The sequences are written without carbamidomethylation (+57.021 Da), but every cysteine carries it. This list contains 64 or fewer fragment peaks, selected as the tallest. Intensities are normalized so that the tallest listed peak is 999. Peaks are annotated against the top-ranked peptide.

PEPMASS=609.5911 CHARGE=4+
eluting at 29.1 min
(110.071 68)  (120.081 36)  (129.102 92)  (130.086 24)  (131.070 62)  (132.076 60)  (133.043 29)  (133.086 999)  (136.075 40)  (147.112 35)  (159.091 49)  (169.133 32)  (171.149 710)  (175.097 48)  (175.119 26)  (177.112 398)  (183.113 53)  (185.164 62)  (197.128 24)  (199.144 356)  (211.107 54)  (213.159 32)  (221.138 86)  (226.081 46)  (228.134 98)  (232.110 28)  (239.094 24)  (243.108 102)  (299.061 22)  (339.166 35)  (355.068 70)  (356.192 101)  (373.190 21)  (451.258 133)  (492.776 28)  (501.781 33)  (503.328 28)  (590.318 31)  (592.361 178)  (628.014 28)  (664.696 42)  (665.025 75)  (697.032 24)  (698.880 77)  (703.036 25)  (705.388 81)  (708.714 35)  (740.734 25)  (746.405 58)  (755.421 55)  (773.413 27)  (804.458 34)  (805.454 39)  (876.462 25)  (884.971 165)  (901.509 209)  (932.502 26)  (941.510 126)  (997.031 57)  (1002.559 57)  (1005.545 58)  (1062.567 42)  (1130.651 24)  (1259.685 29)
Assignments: a2 (171.149), b2 (199.144), y8 (901.509), y15^2 (884.971), y8^2 (451.258), y16^2 (941.510), int NQ (243.108), int LNQ (356.192), int LN (228.134), y1-H2O (129.102), y6 (705.388), y12^2 (698.880), imm. H (110.071), int VL-CO (185.164), y19^3 (746.405), y17^2 (1005.545), y17-NH3^2 (997.031), y9 (1002.559), y13^2 (755.421), y18^2 (1062.567), y18^3 (708.714), y1 (147.112), y7 (804.458), y9^2 (501.781), int VL (213.159), int PV-CO (169.133), y15^3 (590.318), y11 (1259.685), imm. C(cam) (133.043), y9-H2O^2 (492.776), y16^3 (628.014), y4 (503.328), y16-H2O^2 (932.502), y15-NH3^2 (876.462), int PV (197.128), y10 (1130.651), y1-NH3 (130.086), int LCV (373.190)
Candidates, best first:
#1 VVLNQLCVLHEKTPVSDRVTK, probability 99%
PTMs: only the fixed ones
Source protein: Albumin (ALB, P02768)
Location: 479-499
Measured neutral mass: 2434.335 Da
Order not shown by the fragments: C7-V8, S16-D17, R18-T20

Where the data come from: Organism of origin: Homo sapiens. The sample: material: urine; clinical group: healthy; extract: protein fraction (ultrafiltration retentate, digested); fraction: fraction 7-9; method: LC-MS/MS, Q Exactive. MS2 fragmentation method: HCD.